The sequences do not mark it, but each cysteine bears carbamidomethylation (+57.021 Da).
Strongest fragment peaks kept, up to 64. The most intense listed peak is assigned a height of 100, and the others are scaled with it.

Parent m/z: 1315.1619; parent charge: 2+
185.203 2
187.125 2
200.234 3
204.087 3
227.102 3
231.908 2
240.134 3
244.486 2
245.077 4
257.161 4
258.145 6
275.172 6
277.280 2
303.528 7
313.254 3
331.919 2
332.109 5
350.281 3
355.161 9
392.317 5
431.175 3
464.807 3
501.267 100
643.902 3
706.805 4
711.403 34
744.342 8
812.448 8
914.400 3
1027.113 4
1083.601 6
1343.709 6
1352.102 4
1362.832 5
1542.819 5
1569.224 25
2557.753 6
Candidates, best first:
  LSDEVAEIETSLMQGTLTPIPEQK, fairly high, 90%
Modified residues: none | Formula: C113H189N27O42S | Mass error: -4.2 ppm | Backbone bonds with an ion: 7 of 23 | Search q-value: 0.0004 | Observed mass: 2628.309 Da
Assignments: 227.10 is PE internal; 245.08 is DE internal; 257.16 is y2-H2O; 258.15 is y2-NH3; 275.17 is y2; 332.11 is SDE internal; 355.16 is PEQ internal; 431.18 is SDEV internal; 501.27 is y4; 711.40 is y6; 744.34 is b7; 812.45 is y7; 1083.60 is y10; 1542.82 is y14

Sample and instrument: The biological source of the sample is Schistosoma mansoni. Sample details: material: esophageal fragment; time: adult, 45 days after mouse infection. Proteins were proteolysed with trypsin.